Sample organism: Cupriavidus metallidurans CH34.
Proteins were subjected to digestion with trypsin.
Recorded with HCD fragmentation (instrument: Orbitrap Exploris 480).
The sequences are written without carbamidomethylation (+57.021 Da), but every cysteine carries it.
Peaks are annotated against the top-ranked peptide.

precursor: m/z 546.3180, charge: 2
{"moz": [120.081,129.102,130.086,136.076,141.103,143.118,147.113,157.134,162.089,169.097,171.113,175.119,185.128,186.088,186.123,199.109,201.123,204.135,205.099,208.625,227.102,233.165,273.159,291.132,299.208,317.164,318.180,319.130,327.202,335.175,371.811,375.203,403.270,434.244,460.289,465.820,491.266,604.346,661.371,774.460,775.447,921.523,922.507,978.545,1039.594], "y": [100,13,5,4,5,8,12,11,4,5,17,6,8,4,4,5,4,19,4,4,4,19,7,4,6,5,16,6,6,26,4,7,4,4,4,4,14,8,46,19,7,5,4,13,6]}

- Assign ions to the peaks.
  147.113 -> y1 +K; 204.135 -> y2 +G; 335.175 -> y3 +M; 434.244 -> y4 +V; 491.266 -> y5 +G; 604.346 -> y6 +L; 661.371 -> y7 +G; 774.460 -> y8 +I; 921.523 -> y9 +F; 978.545 -> y10 +G; 171.113 -> b2 +IG; 318.180 -> b3 +F; 129.102 -> y1-H2O; 130.086 -> y1-NH3; 186.123 -> y2-H2O; 317.164 -> y3-H2O; 143.118 -> a2; 205.099 -> int GF; 327.202 -> int GLGV; 375.203 -> int GFIG; 120.081 -> imm F

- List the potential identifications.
  IGFIGLGVMGK (confidence 99%)